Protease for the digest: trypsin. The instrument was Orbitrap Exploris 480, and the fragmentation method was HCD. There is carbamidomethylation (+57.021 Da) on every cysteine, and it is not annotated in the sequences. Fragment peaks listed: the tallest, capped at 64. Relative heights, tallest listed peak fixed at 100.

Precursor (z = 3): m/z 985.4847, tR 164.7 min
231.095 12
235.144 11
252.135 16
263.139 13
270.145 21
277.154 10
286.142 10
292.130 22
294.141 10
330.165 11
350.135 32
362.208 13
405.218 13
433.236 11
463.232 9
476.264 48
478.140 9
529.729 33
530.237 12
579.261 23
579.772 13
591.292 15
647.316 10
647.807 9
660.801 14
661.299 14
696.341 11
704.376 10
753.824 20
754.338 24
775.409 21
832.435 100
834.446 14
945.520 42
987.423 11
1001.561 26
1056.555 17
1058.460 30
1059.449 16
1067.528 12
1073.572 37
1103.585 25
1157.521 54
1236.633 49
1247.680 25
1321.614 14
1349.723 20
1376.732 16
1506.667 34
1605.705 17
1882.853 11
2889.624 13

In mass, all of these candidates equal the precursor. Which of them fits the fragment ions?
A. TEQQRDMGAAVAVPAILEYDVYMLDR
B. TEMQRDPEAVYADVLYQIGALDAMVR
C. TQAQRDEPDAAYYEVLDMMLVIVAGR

B

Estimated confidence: 99%
Annotated peaks:
mz,ion
476.264,y4
591.292,y5
704.376,y6
775.409,y7
832.435,y8
945.520,y9
1073.572,y10
1236.633,y11
1349.723,y12
231.095,b2
987.423,b8
1058.460,b9
529.729,b9(2+)
1157.521,b10
579.261,b10(2+)
660.801,b11(2+)
1506.667,b13
753.824,b13(2+)
1605.705,b14
1056.555,y10-17
235.144,int VY-28
263.139,int VY
277.154,int LY
292.130,int YQ
350.135,int YAD
661.299,b11(2+) M+1